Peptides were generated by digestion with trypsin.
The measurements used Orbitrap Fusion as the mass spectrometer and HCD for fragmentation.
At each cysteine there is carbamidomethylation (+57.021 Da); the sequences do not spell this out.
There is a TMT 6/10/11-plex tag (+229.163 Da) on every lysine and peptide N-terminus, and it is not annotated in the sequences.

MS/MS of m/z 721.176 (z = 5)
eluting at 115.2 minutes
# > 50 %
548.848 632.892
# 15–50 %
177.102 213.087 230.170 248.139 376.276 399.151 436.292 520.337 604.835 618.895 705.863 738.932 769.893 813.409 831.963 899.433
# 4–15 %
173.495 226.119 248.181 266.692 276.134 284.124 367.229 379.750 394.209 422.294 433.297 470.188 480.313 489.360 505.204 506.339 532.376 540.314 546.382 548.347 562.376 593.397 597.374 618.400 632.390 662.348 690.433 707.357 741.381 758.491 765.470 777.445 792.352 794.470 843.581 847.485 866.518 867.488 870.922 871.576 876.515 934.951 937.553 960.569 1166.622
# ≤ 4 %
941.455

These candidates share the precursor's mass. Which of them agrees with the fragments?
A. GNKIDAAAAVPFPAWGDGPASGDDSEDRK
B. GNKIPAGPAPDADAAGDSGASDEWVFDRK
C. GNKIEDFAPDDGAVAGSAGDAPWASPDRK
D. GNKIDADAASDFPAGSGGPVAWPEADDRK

B
Tally of matched b and y ions: 7 for A, 25 for B, 7 for C and 7 for D.

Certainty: 0.99
Identified fragments: {"376.276": "y1", "532.376": "y2", "266.692": "y2++", "794.470": "y4", "540.314": "y6++", "604.835": "y7++", "662.348": "y8++", "705.863": "y9++", "741.381": "y10++", "769.893": "y11++", "813.409": "y12++", "870.922": "y13++", "899.433": "y14++", "934.951": "y15++", "758.491": "b3", "379.750": "b3++", "871.576": "b4", "436.292": "b4++", "520.337": "b6++", "548.848": "b7++", "597.374": "b8++", "632.892": "b9++", "738.932": "b11++", "831.963": "b13++", "867.488": "b14++", "777.445": "y4-NH3", "876.515": "y5-NH3", "843.581": "a4", "213.087": "PD internal", "226.119": "PAG internal", "284.124": "APD internal", "394.209": "PAGPA internal", "399.151": "PDAD internal", "470.188": "PDADA internal", "230.170": "tag ion"}